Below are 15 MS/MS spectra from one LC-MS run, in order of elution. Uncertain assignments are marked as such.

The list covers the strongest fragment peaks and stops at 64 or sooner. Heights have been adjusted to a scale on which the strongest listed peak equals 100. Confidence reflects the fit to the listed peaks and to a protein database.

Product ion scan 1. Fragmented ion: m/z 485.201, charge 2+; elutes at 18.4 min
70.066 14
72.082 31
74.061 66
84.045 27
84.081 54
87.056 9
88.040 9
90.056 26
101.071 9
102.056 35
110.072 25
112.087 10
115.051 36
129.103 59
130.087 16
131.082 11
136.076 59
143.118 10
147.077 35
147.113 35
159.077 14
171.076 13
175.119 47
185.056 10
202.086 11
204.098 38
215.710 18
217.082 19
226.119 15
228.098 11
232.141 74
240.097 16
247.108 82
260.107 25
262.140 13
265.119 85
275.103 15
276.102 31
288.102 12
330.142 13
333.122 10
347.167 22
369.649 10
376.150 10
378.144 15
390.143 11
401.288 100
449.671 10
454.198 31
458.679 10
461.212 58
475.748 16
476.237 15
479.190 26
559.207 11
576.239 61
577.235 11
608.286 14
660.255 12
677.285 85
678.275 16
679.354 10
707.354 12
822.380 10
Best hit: EYTDNDGR
Probability: 98%
Chemical formula: C38H56N12O18 | Calculated mass: 968.3836 Da | Neutral mass: 968.387 Da
Fragment assignments: 74.061 = imm(T), 84.045 = imm(E-H2O), 87.056 = imm(N), 88.040 = imm(D), 102.056 = a1, 112.087 = imm(R-NH3), 136.076 = imm(Y), 175.119 = y1, 232.141 = y2, 265.119 = a2, 275.103 = b2-H2O, 330.142 = y3-NH3, 347.167 = y3, 376.150 = b3-H2O, 461.212 = y4, 559.207 = y5-NH3, 576.239 = y5, 660.255 = y6-NH3, 677.285 = y6

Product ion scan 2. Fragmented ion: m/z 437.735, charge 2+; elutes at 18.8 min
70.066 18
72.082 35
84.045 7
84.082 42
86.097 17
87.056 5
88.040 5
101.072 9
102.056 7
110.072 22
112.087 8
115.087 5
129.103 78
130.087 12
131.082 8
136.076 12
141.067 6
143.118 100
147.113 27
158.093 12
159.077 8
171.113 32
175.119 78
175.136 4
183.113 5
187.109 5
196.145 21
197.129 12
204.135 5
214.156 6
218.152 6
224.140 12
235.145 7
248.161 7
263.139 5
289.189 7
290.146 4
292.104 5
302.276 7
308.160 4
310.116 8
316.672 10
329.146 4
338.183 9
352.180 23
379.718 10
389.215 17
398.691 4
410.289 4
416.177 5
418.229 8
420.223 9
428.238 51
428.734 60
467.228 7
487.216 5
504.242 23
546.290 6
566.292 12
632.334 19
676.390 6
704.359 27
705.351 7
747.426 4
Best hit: (+42.01)-KLSDVDR
Probability: 75%
Neutral mass: 873.455 Da
Fragment assignments: 72.082 = imm(V), 84.082 = imm(K-NH3), 86.097 = imm(L/I), 88.040 = imm(D), 112.087 = imm(R-NH3), 143.118 = a1, 158.093 = y1-NH3, 171.113 = b1, 175.119 = y1, 290.146 = y2, 389.215 = y3, 428.734 = prec-H2O²⁺, 487.216 = y4-NH3, 504.242 = y4, 704.359 = y6

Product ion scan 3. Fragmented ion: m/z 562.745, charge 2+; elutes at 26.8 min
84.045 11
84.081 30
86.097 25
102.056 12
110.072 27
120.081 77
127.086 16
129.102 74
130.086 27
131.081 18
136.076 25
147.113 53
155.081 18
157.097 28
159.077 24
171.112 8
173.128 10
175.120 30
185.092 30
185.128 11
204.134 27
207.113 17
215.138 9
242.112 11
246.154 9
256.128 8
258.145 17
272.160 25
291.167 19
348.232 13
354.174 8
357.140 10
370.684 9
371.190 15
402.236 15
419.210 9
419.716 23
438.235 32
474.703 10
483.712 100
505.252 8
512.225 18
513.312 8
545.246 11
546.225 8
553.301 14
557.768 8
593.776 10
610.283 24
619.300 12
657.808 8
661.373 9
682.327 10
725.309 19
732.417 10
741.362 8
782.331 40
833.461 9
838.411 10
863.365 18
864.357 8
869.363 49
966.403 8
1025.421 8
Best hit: FNDENC(+57.02)VAR
Probability: 75%
Neutral mass: 1123.475 Da
Fragment assignments: 84.045 = imm(E-H2O), 102.056 = imm(E), 120.081 = imm(F), 175.120 = y1, 246.154 = y2, 505.252 = y4, 619.300 = y5, 863.365 = y7

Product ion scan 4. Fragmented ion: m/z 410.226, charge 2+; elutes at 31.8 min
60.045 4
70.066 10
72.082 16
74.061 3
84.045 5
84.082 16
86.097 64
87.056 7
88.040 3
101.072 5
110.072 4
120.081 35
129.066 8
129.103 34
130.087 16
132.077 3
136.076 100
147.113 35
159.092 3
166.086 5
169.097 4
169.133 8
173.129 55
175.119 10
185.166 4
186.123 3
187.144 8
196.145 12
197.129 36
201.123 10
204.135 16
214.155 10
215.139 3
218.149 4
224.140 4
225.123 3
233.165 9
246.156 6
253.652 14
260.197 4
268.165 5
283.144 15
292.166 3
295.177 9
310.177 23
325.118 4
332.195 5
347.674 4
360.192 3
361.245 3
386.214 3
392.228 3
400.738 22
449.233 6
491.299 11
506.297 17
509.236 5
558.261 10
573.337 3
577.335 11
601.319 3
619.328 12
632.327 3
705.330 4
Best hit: not identified
Neutral mass: 818.437 Da

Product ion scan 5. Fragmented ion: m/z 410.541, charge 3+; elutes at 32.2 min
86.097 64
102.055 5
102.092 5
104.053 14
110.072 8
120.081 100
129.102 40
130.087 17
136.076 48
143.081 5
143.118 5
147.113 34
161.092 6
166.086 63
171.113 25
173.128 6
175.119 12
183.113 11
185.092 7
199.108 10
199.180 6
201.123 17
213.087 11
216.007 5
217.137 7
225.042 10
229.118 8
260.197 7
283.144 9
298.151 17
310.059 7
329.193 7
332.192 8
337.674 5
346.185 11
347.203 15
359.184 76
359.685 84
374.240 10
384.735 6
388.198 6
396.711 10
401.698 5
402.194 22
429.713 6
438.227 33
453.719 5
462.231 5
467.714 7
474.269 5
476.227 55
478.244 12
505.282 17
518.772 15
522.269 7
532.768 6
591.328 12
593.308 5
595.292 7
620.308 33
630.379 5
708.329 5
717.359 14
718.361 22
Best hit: KGDRPHEMIF
Probability: 90%
Chemical formula: C54H84N16O15S | Calculated mass: 1228.6023 Da | Neutral mass: 1228.601 Da
Fragment assignments: 86.097 = imm(L/I), 102.055 = imm(E), 104.053 = imm(M), 110.072 = imm(H), 120.081 = imm(F), 166.086 = y1, 283.144 = b3-H2O, 337.674 = b6-NH3²⁺, 346.185 = b6²⁺, 401.698 = b7-H2O²⁺, 402.194 = b7-NH3²⁺, 467.714 = b8-NH3²⁺, 476.227 = b8²⁺, 532.768 = b9²⁺

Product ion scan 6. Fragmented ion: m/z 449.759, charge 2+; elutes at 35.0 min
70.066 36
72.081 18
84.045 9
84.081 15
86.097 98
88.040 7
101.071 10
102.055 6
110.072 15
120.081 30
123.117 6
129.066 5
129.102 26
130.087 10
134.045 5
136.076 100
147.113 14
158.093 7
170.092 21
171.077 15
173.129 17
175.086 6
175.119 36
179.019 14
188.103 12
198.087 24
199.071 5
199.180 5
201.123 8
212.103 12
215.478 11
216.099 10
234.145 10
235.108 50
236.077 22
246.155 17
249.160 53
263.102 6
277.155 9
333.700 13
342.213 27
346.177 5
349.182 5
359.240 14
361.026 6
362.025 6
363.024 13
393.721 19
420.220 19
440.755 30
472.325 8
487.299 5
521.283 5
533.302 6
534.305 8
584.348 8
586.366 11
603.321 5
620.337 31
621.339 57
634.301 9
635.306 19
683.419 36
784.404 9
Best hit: QSPNLLAR
Probability: 95%
Chemical formula: C38H67N13O12 | Calculated mass: 897.5032 Da | Neutral mass: 897.503 Da
Fragment assignments: 70.066 = imm(P), 84.045 = imm(Q-NH3), 86.097 = imm(L/I), 101.071 = a1, 158.093 = y1-NH3, 175.119 = y1, 188.103 = a2, 198.087 = b2-H2O, 199.071 = b2-NH3, 216.099 = b2, 246.155 = y2, 333.700 = y6-NH3²⁺, 342.213 = y6²⁺, 359.240 = y3, 440.755 = prec-H2O²⁺, 472.325 = y4, 586.366 = y5, 683.419 = y6
Looks chimeric with: LYSIASSR (2+, m/z 448.75): 277.155 = b2, 349.182 = y3, 420.220 = y4, 533.302 = y5, 620.337 = y6

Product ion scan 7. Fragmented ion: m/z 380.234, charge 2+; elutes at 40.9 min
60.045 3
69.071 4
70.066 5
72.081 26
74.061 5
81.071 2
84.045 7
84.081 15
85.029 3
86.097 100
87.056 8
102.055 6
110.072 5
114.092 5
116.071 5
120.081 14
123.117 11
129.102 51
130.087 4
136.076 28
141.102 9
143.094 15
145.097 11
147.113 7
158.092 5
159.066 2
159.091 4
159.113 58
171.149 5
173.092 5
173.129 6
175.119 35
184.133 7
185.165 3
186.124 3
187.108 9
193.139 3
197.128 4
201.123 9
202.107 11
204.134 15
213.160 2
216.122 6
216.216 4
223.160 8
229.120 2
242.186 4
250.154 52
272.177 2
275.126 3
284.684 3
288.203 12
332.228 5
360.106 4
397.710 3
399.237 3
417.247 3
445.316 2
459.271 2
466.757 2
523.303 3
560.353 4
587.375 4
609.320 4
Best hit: TAKGRAR
Probability: 20%
Alternatives: TAIDLVK (15%)
The evidence is split between these peptides.
Neutral mass: 758.453 Da
Fragment assignments under the best match: 74.061 = a1, 84.081 = imm(K-NH3), 145.097 = a2, 158.092 = y1-NH3, 173.092 = b2, 175.119 = y1, 459.271 = y4, 587.375 = y5

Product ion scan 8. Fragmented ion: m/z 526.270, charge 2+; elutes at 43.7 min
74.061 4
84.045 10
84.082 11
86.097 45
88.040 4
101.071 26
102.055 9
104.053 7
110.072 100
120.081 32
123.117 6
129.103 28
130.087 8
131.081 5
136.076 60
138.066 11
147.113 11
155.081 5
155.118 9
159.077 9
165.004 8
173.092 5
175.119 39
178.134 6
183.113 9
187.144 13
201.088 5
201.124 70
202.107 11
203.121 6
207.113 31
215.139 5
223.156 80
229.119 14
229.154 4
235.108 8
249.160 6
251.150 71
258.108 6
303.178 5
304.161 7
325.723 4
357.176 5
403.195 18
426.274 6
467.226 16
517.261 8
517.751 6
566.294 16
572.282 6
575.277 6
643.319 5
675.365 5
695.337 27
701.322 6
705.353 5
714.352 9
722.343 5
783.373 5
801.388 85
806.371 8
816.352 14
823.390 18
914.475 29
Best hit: HLSASSFFR
Probability: 85%
Chemical formula: C48H70N14O13 | Calculated mass: 1050.5247 Da | Neutral mass: 1050.525 Da
Fragment assignments: 86.097 = imm(L/I), 110.072 = imm(H), 120.081 = imm(F), 131.081 = int(SA-CO), 159.077 = int(SA), 175.119 = y1, 183.113 = int(LS-H2O), 201.124 = int(LS), 207.113 = int(SF-CO), 223.156 = a2, 235.108 = int(SF), 251.150 = b2, 517.261 = prec-H2O²⁺, 517.751 = prec-NH3²⁺, 643.319 = y5, 714.352 = y6, 783.373 = y7-H2O, 801.388 = y7, 914.475 = y8
Looks chimeric with: DLQEVYER (2+, m/z 526.26): 229.119 = b2, 304.161 = y2, 357.176 = b3, 467.226 = y3, 566.294 = y4, 695.337 = y5, 823.390 = y6

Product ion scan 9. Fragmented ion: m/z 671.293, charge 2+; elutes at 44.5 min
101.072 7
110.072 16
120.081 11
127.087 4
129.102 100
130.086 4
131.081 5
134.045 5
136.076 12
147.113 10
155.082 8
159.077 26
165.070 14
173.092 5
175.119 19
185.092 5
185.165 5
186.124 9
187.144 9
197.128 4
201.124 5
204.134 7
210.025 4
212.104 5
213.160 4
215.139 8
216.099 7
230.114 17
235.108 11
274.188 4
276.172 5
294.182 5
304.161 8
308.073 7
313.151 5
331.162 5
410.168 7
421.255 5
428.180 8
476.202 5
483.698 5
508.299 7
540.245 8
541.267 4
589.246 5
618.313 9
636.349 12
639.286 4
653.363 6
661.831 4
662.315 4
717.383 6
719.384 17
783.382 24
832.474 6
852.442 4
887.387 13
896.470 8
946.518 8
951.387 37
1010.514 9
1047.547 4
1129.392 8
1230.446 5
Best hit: DFKPSDWM(+15.99)DGK
Probability: 90%
Chemical formula: C59H84N14O20S | Calculated mass: 1340.5707 Da | Neutral mass: 1340.571 Da
Fragment assignments: 120.081 = imm(F), 129.102 = y1-H2O, 130.086 = y1-NH3, 147.113 = y1, 186.124 = y2-H2O, 204.134 = y2, 235.108 = a2, 476.202 = y8²⁺, 540.245 = y9²⁺, 887.387 = y8-CH4SO, 951.387 = y8
Looks chimeric with: TGATNIM(+15.99)QSFVR (2+, m/z 670.83): 159.077 = b2, 175.119 = y1, 230.114 = b3, 274.188 = y2, 331.162 = b4, 421.255 = y3, 636.349 = y5, 783.382 = y6, 896.470 = y7, 1010.514 = y8

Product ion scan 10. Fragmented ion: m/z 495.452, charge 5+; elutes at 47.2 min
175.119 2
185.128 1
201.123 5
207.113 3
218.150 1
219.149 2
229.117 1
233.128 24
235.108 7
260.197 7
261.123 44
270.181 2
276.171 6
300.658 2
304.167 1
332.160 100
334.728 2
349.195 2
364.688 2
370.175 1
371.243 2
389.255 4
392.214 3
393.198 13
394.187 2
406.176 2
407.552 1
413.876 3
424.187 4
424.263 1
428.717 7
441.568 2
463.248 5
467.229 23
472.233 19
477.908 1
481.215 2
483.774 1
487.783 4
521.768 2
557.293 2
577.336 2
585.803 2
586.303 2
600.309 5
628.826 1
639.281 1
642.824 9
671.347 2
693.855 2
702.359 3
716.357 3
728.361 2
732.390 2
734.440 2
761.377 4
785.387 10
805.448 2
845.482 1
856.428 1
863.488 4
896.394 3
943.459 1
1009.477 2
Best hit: FKLPEHLTM(+15.99)GNFVSAGGAHASGTK
Probability: 99%
Chemical formula: C109H169N31O33S | Calculated mass: 2472.2220 Da | Neutral mass: 2472.224 Da
Fragment assignments: 276.171 = b2, 300.658 = y6²⁺, 364.688 = y8²⁺, 371.243 = b3-H2O, 389.255 = b3, 392.214 = y4, 393.198 = y9²⁺, 428.717 = y10²⁺, 463.248 = y5, 472.233 = y11²⁺, 477.908 = b12³⁺, 483.774 = b8²⁺, 521.768 = y12²⁺, 557.293 = b9²⁺, 585.803 = b10²⁺, 586.303 = b10²⁺+i, 600.309 = y6, 642.824 = b11²⁺, 671.347 = y7, 716.357 = b12²⁺, 785.387 = y9, 856.428 = y10, 943.459 = y11

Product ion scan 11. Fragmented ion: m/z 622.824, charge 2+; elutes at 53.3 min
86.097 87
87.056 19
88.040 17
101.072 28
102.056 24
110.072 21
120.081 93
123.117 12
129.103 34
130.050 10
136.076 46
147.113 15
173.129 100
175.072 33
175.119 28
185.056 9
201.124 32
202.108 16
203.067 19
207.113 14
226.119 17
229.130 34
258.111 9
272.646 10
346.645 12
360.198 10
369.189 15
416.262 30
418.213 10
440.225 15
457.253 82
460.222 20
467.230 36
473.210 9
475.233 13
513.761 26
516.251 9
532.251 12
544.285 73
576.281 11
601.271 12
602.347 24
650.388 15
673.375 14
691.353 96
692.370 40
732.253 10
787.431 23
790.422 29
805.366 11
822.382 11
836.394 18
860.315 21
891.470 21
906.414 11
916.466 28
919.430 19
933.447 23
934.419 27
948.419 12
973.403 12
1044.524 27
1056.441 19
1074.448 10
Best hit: no peptide assigned
Neutral mass: 1243.633 Da
A peptide near this m/z would explain some peaks: DSNYDHQITVFSPQGR (3+, m/z 621.96): 175.119 = y1, 203.067 = b2, 360.198 = y3, 457.253 = y4, 544.285 = y5, 691.353 = y6, 732.253 = b6, 790.422 = y7, 860.315 = b7, 891.470 = y8, 973.403 = b8, 1074.448 = b9

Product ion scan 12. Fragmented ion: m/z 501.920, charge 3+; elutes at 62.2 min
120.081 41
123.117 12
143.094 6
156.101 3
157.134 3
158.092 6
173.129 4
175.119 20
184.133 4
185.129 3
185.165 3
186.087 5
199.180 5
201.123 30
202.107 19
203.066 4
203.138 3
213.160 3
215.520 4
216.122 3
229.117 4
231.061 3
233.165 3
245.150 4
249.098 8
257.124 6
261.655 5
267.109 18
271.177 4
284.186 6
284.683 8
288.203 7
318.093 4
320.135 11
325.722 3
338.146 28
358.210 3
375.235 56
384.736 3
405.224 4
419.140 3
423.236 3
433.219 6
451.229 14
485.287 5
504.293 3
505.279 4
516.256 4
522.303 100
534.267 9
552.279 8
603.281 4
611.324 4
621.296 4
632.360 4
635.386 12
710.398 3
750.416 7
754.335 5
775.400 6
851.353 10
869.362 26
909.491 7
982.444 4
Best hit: EHALTSDDLFSLR
Probability: 99%
Chemical formula: C65H102N18O23 | Calculated mass: 1502.7365 Da | Neutral mass: 1502.738 Da
Fragment assignments: 120.081 = imm(F), 157.134 = int(AL-CO), 158.092 = y1-NH3, 173.129 = int(SL-CO), 175.119 = y1, 185.129 = int(AL), 201.123 = int(SL), 203.066 = int(SD), 229.117 = int(DL), 231.061 = int(DD), 249.098 = b2-H2O, 261.655 = y4²⁺, 267.109 = b2, 271.177 = y2-NH3, 288.203 = y2, 318.093 = int(SDD), 320.135 = b3-H2O, 338.146 = b3, 358.210 = y3-NH3, 375.235 = y3, 419.140 = int(TSDD), 423.236 = a4, 433.219 = y7²⁺, 451.229 = b4, 504.293 = y4-H2O, 505.279 = y4-NH3, 522.303 = y4, 534.267 = b5-H2O, 552.279 = b5, 621.296 = b6-H2O, 635.386 = y5, 750.416 = y6, 754.335 = b7, 851.353 = b8-H2O, 869.362 = b8, 982.444 = b9

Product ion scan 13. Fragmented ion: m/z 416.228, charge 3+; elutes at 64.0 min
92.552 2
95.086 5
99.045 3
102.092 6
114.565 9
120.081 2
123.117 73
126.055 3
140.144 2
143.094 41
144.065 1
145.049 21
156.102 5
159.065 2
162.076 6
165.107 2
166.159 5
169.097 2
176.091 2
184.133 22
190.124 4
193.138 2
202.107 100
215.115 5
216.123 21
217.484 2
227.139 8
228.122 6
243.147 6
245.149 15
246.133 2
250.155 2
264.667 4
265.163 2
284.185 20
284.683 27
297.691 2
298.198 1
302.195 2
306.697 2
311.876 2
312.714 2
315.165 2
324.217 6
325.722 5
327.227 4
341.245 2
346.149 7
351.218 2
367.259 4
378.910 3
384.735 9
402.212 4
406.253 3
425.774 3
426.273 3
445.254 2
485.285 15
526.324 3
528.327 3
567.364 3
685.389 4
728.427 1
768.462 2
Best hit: no confident match
Neutral mass: 1245.662 Da

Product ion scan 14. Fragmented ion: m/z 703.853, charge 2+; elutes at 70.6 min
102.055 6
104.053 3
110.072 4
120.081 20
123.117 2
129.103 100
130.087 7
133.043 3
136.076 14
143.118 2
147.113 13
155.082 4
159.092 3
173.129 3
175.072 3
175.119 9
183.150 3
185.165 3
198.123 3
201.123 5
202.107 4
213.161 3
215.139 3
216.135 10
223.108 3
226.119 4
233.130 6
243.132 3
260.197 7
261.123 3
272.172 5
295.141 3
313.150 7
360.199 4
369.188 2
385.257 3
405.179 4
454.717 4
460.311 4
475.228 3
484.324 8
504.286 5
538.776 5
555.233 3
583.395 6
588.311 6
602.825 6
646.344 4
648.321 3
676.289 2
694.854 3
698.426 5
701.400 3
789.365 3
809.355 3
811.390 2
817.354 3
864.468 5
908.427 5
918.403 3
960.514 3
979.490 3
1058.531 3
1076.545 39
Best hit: DSKPDSWMSLLK
Probability: 99%
Chemical formula: C62H99N15O20S | Calculated mass: 1405.6912 Da | Neutral mass: 1405.691 Da
Fragment assignments: 104.053 = imm(M), 129.103 = y1-H2O, 130.087 = y1-NH3, 147.113 = y1, 159.092 = imm(W), 175.072 = a2, 260.197 = y2, 313.150 = b3-H2O, 460.311 = y4, 538.776 = y9²⁺, 602.825 = y10²⁺, 646.344 = y11²⁺, 694.854 = prec-H2O²⁺, 864.468 = y7, 979.490 = y8, 1058.531 = y9-H2O, 1076.545 = y9

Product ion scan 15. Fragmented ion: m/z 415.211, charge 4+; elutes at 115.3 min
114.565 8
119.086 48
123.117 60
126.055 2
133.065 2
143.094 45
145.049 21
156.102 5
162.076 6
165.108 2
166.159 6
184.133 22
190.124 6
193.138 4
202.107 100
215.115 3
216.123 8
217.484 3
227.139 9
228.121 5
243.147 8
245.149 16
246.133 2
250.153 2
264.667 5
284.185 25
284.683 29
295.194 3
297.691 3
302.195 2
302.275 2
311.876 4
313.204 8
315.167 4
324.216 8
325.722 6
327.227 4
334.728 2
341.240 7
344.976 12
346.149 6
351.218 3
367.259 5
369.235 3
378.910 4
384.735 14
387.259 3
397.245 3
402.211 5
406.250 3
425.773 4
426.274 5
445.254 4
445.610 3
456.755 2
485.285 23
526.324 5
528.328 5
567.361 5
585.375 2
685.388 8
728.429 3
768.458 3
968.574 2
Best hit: no reliable match
Neutral mass: 1656.815 Da

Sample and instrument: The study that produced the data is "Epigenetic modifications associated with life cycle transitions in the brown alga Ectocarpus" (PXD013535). The biological material was derived from Ectocarpus siliculosus. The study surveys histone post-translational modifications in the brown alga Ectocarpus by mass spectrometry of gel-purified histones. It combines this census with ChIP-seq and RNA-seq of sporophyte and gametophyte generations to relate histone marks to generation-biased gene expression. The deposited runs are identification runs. Recorded for this sample: strain: Ec32; material: histones from isolated nuclei; extract: acid-extracted histones, SDS-PAGE gel band, protease digest. Protease used: trypsin. The peptide ions were fragmented by HCD; the mass spectrometer was Q Exactive HF-X.